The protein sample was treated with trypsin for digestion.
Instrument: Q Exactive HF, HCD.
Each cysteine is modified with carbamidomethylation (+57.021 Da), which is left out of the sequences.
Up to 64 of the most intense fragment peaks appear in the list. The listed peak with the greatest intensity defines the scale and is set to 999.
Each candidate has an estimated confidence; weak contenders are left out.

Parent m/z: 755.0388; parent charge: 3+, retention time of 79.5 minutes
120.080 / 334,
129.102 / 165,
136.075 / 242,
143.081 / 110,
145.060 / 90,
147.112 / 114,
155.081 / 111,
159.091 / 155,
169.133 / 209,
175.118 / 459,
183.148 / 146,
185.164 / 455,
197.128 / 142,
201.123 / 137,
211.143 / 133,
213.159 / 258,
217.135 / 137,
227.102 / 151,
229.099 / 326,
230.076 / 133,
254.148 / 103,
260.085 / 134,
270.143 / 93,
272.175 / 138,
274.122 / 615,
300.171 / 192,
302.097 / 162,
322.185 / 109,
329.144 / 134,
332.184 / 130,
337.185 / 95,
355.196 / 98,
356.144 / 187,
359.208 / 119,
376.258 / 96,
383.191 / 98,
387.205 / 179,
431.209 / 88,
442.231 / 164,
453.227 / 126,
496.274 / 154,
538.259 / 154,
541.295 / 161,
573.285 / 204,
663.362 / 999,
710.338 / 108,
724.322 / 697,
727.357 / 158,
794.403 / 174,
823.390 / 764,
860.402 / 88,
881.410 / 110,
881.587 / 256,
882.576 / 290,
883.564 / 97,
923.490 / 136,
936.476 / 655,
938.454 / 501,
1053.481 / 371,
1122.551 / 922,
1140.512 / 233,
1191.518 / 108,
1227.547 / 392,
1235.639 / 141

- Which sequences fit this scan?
  * LVDNVEGPVISSN(deam)GSMPLMFR (prob. 99%)

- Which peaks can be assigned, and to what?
  y5 663.36; y8 938.45; y1 175.12; a2 185.16; y11 1227.55; y9 1053.48; Imm-F 120.08; b2 213.16; y10 1140.51; y6 794.40; b4 442.23; b5 541.30; b7 727.36; int SN(deam)G 260.09; int VDN 329.14; y5^2 332.18; y3 453.23; y2 322.19; b7-17 710.34; int GPV 254.15; int VEGP 383.19

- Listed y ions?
  y1, y2, y3, y5, y6, y8, y9, y10 and y11.